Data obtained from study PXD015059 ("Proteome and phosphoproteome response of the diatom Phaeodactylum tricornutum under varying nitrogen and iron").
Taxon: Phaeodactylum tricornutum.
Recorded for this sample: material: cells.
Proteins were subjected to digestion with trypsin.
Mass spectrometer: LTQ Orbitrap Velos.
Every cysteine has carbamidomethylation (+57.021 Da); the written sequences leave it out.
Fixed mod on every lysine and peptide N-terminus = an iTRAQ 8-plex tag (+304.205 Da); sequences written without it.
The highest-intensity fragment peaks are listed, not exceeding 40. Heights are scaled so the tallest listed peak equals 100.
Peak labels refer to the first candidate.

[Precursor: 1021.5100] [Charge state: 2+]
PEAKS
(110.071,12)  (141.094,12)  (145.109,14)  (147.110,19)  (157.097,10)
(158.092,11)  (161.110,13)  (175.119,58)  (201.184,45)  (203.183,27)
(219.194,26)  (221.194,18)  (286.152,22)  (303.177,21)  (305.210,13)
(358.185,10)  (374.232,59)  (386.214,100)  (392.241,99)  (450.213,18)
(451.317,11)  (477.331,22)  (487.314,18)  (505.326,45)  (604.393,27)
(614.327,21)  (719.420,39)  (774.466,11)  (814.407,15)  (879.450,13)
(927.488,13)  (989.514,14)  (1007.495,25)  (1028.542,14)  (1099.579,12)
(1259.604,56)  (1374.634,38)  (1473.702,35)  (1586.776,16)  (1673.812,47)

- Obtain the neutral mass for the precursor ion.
  Evaluating 2 × (m/z − 1.00728) gives 2041.005 Da.

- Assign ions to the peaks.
  158.092 -> y1-NH3, 175.119 -> y1, 286.152 -> y2-NH3, 303.177 -> y2, 305.210 -> cleaved tag, 386.214 -> y3-CH4SO, 392.241 -> b1, 450.213 -> y3, 477.331 -> a2, 487.314 -> b2-H2O, 505.326 -> b2, 604.393 -> b3, 719.420 -> b4, 879.450 -> b5, 927.488 -> y8-CH4SO, 989.514 -> precursor-CH4SO^2, 1259.604 -> y11-CH4SO, 1473.702 -> y13-CH4SO, 1586.776 -> y14-CH4SO

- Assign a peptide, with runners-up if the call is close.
    SIVDCATLAELDM[+15.9949]QR: very strong

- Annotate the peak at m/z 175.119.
  Identity of m/z 175.119: y1 - the last residue (R), charge 1+.